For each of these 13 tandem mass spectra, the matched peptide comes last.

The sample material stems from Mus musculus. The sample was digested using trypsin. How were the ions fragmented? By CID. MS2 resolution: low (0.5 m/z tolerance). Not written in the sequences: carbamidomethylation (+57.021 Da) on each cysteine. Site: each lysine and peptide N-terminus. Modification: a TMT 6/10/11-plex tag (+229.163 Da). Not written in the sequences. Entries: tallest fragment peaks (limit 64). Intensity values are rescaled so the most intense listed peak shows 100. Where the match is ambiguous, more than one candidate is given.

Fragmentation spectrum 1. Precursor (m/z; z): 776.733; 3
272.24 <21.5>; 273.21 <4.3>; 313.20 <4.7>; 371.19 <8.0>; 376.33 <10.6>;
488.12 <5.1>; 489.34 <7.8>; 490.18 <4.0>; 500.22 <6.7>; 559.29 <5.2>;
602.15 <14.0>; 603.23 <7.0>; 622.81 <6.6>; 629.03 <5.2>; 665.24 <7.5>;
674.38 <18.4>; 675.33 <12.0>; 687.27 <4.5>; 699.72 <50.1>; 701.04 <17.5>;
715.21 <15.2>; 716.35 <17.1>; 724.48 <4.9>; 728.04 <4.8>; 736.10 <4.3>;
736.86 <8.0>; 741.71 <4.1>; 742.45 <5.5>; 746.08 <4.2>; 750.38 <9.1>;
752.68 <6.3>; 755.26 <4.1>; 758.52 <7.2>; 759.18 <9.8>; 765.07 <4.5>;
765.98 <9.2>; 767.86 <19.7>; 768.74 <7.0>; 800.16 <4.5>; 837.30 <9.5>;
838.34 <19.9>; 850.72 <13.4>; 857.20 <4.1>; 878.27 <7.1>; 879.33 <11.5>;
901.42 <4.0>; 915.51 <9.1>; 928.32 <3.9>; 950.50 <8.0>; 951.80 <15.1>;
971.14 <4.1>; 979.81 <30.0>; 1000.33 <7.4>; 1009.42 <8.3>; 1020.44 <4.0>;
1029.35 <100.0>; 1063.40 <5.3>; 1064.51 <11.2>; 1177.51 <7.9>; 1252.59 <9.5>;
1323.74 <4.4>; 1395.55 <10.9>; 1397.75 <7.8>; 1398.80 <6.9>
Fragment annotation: {"y2": 272.24, "y3": 371.19, "y6": 742.45, "y8": 928.32, "y14++": 765.07, "b3": 559.29, "b4": 687.27, "b6": 901.42, "b11++": 701.04, "b14++": 850.72, "b16++": 979.81, "b17++": 1029.35, "y6-H2O": 724.48}
Candidate: ESIQLTDGQQAADLEEVPR (confidence 90%)
Explained intensity: 32%; Taxon: Mus musculus; Precursor neutral mass: 2327.177 Da

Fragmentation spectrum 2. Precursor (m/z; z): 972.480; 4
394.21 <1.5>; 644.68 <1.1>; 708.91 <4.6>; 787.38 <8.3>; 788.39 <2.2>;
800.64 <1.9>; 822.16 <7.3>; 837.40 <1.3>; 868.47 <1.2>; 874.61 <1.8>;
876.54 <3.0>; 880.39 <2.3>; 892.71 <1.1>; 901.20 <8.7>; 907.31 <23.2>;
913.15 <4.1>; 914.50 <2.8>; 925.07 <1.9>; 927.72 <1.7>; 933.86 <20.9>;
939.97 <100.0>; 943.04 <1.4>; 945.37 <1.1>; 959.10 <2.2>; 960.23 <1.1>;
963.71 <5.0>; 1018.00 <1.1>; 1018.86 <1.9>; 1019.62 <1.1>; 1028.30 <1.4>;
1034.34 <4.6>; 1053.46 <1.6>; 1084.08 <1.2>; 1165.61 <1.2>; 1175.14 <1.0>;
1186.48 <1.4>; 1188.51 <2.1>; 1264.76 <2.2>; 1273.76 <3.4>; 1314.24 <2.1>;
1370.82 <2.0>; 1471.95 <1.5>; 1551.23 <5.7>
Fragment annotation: {"y5": 787.38, "b10++": 708.91, "b21++": 1264.76, "b22++": 1314.24, "b27++": 1551.23, "y5 isotope": 788.39}
Candidate: REESPMDVDQPSPSAQDTQSIVISDGTPQGEK (confidence 90%)
Explained intensity: 10%; Taxon: Mus musculus; Precursor neutral mass: 3885.891 Da

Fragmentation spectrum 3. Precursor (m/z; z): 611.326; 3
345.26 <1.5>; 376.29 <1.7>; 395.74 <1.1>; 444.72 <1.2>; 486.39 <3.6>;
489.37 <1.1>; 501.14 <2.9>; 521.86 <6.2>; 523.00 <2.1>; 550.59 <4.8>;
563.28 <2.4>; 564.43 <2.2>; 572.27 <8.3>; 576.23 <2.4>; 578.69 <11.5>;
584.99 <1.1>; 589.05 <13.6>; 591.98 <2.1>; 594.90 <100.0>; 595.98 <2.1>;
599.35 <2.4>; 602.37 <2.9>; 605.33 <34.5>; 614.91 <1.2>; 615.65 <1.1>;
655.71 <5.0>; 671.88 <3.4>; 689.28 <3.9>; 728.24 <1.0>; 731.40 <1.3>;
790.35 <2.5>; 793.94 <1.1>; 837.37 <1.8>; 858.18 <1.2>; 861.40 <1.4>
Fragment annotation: {"y6": 689.28, "y7": 790.35, "b7++": 521.86, "b8++": 572.27, "b8-H2O++": 563.28, "parent-H2O+++": 605.33}
Candidate: WQAQDLATPQAFAR (confidence 90%)
Explained intensity: 24%; Taxon: Mus musculus; Precursor neutral mass: 1830.956 Da

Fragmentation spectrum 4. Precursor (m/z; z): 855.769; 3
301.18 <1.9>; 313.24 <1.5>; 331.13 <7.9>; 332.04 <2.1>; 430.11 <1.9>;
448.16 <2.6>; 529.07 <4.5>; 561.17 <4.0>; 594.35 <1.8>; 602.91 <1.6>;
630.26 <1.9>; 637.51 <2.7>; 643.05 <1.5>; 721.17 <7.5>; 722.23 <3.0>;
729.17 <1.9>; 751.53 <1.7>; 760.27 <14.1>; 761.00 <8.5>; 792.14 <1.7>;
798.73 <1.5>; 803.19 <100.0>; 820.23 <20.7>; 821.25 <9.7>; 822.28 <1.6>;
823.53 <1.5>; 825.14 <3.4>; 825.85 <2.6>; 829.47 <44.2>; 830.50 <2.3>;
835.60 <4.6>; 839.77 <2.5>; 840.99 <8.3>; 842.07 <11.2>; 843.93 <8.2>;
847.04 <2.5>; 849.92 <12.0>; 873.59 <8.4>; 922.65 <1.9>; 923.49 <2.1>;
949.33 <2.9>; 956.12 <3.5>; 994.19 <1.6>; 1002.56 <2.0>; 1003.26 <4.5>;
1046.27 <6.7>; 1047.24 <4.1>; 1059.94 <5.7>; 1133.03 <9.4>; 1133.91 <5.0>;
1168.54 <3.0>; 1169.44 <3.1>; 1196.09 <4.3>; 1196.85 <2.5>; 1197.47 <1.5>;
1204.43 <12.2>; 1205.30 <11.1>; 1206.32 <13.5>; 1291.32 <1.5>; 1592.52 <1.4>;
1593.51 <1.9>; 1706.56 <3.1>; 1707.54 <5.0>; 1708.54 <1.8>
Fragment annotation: {"y14++": 760.27, "y16++": 873.59, "y18++": 1003.26, "y20++": 1133.03, "b2": 448.16, "b3": 561.17, "b4": 721.17, "b5": 820.23, "b7": 1046.27, "b9": 1204.43, "b14": 1706.56, "b20++": 1196.09, "y10-H2O": 1169.44, "parent-H2O+++": 849.92, "b4 isotope": 722.23, "b5 isotope": 821.25, "b7 isotope": 1047.24, "b9 isotope": 1205.30}
Candidate: AFLCVPEGTSSTLNPTQSDRR (confidence 99%)
Explained intensity: 32%; Precursor neutral mass: 2564.285 Da

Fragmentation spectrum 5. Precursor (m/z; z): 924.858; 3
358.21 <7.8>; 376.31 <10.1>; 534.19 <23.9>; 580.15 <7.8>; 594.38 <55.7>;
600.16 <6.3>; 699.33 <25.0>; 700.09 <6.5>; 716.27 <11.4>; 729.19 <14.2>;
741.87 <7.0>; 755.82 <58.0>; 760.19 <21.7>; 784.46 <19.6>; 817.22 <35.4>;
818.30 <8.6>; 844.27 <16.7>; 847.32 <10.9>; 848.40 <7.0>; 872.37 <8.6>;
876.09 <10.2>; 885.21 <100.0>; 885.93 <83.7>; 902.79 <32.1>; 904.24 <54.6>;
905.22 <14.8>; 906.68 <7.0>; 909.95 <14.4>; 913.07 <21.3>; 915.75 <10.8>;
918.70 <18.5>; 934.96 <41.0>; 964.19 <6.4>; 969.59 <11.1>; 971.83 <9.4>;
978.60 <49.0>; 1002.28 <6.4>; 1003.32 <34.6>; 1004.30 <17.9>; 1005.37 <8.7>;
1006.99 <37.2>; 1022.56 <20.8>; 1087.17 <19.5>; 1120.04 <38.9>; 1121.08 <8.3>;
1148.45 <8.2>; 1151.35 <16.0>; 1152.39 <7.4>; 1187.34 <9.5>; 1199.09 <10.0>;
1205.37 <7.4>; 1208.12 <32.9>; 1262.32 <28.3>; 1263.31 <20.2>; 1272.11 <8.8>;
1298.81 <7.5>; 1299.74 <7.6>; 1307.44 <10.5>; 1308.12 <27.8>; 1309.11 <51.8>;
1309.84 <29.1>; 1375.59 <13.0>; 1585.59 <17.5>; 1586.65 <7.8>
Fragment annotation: {"y3": 534.19, "y5": 760.19, "y6": 817.22, "y7": 904.24, "y8": 1003.32, "y10": 1205.37, "y11": 1262.32, "y12": 1375.59, "y14": 1585.59, "y15++": 971.83, "y16++": 1022.56, "y17++": 1087.17, "y18++": 1151.35, "y19++": 1208.12, "b3": 600.16, "b4": 729.19, "b6++": 594.38, "b8++": 699.33, "b9++": 755.82, "b12++": 885.21, "b13++": 934.96, "b14++": 978.60, "b15++": 1006.99, "b17++": 1120.04, "b18++": 1148.45, "b10++ or y14-H2O++": 784.46, "b19++ or y19-H2O++": 1199.09, "parent-H2O+++": 918.70, "y6 isotope": 818.30, "y7 isotope": 905.22, "y8 isotope": 1004.30, "y11 isotope": 1263.31, "y14 isotope": 1586.65}
Candidate: QIEETKPLLGSDVSGPEGTK (confidence 99%)
Explained intensity: 65%; Taxon: Mus musculus; Precursor neutral mass: 2771.552 Da

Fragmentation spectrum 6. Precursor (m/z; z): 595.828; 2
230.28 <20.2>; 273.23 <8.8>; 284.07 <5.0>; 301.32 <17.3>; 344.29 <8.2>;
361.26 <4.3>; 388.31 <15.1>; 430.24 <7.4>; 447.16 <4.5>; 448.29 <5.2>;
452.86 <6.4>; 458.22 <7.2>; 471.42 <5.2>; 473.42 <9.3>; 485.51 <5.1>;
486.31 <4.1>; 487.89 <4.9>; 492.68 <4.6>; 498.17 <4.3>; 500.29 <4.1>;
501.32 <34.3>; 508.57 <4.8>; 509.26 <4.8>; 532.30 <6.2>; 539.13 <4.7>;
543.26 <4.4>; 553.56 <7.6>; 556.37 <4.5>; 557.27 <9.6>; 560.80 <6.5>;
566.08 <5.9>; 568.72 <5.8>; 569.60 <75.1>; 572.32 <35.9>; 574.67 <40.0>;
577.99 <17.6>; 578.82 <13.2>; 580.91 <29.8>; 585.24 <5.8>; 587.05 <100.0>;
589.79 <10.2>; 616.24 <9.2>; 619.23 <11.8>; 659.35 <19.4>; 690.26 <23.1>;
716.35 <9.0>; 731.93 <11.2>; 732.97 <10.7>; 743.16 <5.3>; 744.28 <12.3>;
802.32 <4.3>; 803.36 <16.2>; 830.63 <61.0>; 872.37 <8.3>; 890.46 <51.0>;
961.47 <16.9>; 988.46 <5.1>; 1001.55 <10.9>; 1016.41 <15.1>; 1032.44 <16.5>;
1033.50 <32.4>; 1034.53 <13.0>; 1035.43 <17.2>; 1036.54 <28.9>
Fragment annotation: {"y2": 361.26, "y4": 532.30, "y5": 619.23, "y6": 690.26, "y7": 803.36, "y8": 890.46, "b2": 388.31, "b3": 501.32, "b4": 572.32, "b5": 659.35, "b6": 716.35, "b8": 1016.41, "y3-NH3": 458.22, "y8-H2O": 872.37, "a1": 273.23, "a3": 473.42, "a8": 988.46, "y5-H2O++ or b1": 301.32, "parent-H2O++": 587.05}
Candidate: ASLASGNWR (confidence 99%)
Explained intensity: 40%; Taxon: Mus musculus; Precursor neutral mass: 1189.641 Da

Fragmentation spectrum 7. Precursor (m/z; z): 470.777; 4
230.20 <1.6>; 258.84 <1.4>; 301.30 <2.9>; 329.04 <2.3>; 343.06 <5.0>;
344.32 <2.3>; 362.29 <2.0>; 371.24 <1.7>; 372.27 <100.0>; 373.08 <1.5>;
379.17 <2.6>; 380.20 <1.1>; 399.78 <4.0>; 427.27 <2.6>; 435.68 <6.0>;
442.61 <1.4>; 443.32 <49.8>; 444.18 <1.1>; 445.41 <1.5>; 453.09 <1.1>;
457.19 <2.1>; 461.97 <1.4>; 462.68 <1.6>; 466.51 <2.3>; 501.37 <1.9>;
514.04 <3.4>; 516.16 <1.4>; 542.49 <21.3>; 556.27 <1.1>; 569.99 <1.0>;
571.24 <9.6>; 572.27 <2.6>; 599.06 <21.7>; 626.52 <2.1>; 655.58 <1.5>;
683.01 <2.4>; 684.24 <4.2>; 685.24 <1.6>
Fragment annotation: {"y3": 379.17, "y9++": 542.49, "y10++": 599.06, "b1": 329.04, "b2": 457.19, "b3": 571.24, "b4": 684.24, "b9++": 626.52, "b10++": 683.01, "a1": 301.30, "b3 isotope": 572.27, "b4 isotope": 685.24}
Candidate: VQNLLGHFLIHGFR (confidence 99%)
Explained intensity: 27%; Taxon: Mus musculus; Precursor neutral mass: 1879.079 Da

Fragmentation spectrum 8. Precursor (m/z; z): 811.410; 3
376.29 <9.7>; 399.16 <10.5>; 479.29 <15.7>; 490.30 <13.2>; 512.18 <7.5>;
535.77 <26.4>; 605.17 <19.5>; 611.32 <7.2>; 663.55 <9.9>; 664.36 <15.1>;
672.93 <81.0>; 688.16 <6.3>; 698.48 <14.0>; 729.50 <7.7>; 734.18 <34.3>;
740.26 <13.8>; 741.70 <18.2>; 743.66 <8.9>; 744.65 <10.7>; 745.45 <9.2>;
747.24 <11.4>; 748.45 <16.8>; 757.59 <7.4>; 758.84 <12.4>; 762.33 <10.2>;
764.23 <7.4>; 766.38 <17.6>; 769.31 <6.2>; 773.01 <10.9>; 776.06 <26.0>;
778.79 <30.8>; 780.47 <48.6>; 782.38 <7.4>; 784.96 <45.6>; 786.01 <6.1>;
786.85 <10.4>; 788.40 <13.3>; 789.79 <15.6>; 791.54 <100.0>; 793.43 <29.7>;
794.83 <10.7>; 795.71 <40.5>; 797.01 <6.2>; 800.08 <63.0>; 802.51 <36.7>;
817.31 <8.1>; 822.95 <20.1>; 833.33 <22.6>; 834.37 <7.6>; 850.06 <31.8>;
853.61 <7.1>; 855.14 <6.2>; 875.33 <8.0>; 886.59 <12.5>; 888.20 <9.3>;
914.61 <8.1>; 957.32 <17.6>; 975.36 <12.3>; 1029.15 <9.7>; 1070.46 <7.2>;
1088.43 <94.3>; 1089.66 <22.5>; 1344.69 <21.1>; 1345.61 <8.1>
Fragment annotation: {"y1": 376.29, "y2": 490.30, "y3": 605.17, "y4": 734.18, "y5": 833.33, "y10": 1344.69, "y10++": 672.93, "y11++": 729.50, "y12++": 773.01, "b4": 688.16, "b5": 817.31, "b6": 888.20, "b7": 975.36, "b8": 1088.43, "b12++": 743.66, "b14++": 850.06, "b15++": 914.61, "b7-H2O": 957.32, "b8-H2O": 1070.46, "b13-H2O++": 791.54, "b17++ or y17-H2O++": 1029.15, "y5 isotope": 834.37, "y10 isotope": 1345.61}
Candidate: QNSEEASLPGEDIVEDNK (confidence 99%)
Explained intensity: 43%; Taxon: Mus musculus; Precursor neutral mass: 2431.208 Da

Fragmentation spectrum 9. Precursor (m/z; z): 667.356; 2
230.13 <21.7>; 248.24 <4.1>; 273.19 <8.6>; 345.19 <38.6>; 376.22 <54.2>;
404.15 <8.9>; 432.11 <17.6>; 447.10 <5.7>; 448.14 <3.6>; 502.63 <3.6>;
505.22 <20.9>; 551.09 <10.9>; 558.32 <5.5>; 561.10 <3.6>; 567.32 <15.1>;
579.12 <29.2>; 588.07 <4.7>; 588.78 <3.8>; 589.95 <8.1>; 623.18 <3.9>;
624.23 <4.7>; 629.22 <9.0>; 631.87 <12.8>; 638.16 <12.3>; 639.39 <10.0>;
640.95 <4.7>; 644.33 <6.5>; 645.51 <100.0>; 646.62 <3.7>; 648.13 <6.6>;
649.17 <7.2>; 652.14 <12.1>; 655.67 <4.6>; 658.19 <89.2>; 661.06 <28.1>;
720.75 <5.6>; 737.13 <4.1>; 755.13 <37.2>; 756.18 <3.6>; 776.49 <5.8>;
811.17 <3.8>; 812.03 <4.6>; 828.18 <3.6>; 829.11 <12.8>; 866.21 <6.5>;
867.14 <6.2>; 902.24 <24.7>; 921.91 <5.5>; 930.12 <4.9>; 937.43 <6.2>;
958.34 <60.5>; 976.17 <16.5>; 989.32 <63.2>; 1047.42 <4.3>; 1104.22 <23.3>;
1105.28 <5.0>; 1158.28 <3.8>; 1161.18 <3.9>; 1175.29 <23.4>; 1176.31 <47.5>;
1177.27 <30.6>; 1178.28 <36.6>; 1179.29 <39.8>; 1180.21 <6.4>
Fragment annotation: {"y1": 376.22, "y2": 505.22, "y4": 755.13, "y5": 902.24, "y6": 989.32, "b1": 345.19, "b2": 432.11, "b3": 579.12, "b5": 829.11, "b6": 958.34, "y4-H2O": 737.13, "b3-H2O": 561.10, "b4-H2O": 648.13, "b5-H2O": 811.17, "a2": 404.15, "a3": 551.09, "a4": 638.16, "parent-H2O++": 658.19, "y4 isotope": 756.18}
Candidate: DSFSYEK (confidence 95%)
Explained intensity: 46%; Taxon: Mus musculus; Precursor neutral mass: 1332.697 Da

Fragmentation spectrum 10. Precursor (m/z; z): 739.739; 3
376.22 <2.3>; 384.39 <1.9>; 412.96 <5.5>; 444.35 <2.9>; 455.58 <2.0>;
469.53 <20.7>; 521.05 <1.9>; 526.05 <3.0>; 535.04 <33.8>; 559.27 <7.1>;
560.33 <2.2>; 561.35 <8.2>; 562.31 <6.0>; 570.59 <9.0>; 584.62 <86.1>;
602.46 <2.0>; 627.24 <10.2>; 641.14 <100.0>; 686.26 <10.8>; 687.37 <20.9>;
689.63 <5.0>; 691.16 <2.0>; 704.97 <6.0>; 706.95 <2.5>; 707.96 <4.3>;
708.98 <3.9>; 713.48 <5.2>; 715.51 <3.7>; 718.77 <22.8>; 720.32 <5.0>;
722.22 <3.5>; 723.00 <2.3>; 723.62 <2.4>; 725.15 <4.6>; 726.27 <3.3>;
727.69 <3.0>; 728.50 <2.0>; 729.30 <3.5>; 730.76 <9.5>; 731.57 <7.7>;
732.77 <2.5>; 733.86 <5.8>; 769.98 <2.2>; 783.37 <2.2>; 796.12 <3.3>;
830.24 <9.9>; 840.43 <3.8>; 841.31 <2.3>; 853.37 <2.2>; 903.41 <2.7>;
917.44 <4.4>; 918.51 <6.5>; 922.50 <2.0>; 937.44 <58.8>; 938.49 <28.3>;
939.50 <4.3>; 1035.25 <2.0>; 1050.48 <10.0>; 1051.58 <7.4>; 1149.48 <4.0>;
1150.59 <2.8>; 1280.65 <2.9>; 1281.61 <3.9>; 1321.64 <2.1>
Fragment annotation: {"y5": 627.24, "y7": 783.37, "y8": 840.43, "y10": 1050.48, "y16++": 830.24, "b2": 444.35, "b3": 559.27, "b8++": 535.04, "b9++": 584.62, "b14++": 796.12, "b15++": 853.37, "y9++ or b7++": 469.53, "y12++ or b10++": 641.14, "y9 or b7": 937.44, "b3 isotope": 560.33, "y8 isotope": 841.31, "y10 isotope": 1051.58}
Candidate: TIDAHGLMVLPGGVDVHTR (confidence 99%)
Explained intensity: 59%; Taxon: Mus musculus; Precursor neutral mass: 2216.195 Da

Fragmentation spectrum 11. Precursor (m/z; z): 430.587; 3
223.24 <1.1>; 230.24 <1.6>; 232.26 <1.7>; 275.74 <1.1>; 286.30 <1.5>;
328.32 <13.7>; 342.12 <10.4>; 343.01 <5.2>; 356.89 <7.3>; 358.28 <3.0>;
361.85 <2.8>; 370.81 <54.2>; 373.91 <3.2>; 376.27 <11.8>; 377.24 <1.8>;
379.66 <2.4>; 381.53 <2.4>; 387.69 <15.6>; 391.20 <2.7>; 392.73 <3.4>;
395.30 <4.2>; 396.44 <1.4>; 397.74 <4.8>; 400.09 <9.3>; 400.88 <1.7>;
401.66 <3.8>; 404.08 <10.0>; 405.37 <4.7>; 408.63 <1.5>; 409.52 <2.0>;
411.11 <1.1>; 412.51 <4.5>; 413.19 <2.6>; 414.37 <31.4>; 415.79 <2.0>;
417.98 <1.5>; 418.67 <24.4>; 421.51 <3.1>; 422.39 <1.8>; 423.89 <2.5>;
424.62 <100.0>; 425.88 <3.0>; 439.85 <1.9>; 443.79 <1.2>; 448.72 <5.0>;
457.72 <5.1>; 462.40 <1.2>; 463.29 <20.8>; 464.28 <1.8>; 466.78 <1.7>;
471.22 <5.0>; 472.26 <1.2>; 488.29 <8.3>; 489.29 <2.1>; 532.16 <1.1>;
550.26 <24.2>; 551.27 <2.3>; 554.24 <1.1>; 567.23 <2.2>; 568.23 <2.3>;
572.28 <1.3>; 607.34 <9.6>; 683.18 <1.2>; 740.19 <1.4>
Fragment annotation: {"y1": 376.27, "y2": 463.29, "y3": 550.26, "y4": 607.34, "y6++": 425.88, "b4++": 342.12, "b5++": 370.81, "b6++": 414.37, "b7++": 457.72, "y1-H2O": 358.28, "parent-H2O+++": 424.62, "y1 isotope": 377.24, "y2 isotope": 464.28, "y3 isotope": 551.27}
Candidate: IPDQGSSK (confidence 95%)
Explained intensity: 59%; Taxon: Mus musculus; Precursor neutral mass: 1288.739 Da

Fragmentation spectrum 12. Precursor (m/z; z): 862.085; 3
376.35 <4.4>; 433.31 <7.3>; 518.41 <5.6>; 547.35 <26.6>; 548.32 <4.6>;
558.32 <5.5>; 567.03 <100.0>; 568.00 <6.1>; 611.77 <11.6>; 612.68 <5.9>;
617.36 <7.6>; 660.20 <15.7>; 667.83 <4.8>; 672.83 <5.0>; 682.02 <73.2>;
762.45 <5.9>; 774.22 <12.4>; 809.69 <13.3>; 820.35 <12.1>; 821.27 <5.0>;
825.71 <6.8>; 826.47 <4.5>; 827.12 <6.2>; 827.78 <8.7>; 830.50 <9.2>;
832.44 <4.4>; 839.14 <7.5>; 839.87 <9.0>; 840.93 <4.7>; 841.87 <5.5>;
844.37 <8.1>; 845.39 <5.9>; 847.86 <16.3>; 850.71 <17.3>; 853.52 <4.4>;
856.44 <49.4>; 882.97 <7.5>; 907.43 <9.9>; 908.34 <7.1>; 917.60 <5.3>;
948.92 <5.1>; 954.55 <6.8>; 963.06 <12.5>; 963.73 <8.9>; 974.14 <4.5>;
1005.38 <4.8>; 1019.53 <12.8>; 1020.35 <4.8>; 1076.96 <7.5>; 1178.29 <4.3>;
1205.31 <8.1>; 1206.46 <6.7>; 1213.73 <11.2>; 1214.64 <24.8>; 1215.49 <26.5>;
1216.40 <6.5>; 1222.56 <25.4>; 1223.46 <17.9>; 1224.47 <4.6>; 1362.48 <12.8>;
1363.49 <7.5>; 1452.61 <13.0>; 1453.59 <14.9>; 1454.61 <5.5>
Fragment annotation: {"y1": 376.35, "y2": 433.31, "y3": 547.35, "y4": 660.20, "y5": 820.35, "y6": 907.43, "y9": 1222.56, "y9++": 611.77, "y11": 1452.61, "b8++": 567.03, "b9++": 617.36, "b10": 1362.48, "b10++": 682.02, "b13++": 839.87, "b15++": 963.06, "b16++": 1019.53, "b9-H2O": 1215.49, "b10-H2O++": 672.83, "b13-H2O++": 830.50, "parent-H2O+++": 856.44, "y3 isotope": 548.32, "y5 isotope": 821.27, "y6 isotope": 908.34, "b9-H2O isotope": 1216.40, "y9 isotope": 1223.46, "b10 isotope": 1363.49}
Candidate: ETGRENTDTEPSMSCINGK (confidence 99%)
Explained intensity: 63%; Taxon: Mus musculus; Precursor neutral mass: 2583.233 Da

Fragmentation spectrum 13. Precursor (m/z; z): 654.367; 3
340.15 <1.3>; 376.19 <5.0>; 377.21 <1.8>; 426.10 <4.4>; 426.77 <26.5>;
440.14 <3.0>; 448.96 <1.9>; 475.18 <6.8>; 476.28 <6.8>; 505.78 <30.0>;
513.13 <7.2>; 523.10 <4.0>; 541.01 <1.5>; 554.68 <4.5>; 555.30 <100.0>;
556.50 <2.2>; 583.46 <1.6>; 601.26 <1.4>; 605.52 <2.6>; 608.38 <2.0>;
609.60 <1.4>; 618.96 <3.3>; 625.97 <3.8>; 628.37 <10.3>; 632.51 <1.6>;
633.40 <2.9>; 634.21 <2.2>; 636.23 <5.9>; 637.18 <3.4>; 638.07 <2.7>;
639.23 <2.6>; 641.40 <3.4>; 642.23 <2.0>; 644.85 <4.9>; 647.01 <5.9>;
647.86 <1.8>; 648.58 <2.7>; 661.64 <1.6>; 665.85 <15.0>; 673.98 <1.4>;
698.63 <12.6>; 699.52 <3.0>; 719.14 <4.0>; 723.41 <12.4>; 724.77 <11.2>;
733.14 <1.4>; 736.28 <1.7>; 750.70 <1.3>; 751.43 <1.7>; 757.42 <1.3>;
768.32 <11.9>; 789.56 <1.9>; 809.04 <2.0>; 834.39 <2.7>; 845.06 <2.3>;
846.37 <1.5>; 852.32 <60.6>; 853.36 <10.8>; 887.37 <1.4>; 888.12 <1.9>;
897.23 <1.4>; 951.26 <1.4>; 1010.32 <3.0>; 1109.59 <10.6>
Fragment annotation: {"y8": 852.32, "y8++": 426.77, "y9++": 476.28, "b8": 1010.32, "b8++": 505.78, "b9": 1109.59, "b9++": 555.30, "y14++ or b12++": 724.77, "y15++ or b13++": 768.32, "y8 isotope": 853.36}
Candidate: VPSEPSALVPELSPGPR (confidence 90%)
Explained intensity: 59%; Taxon: Mus musculus; Precursor neutral mass: 1960.079 Da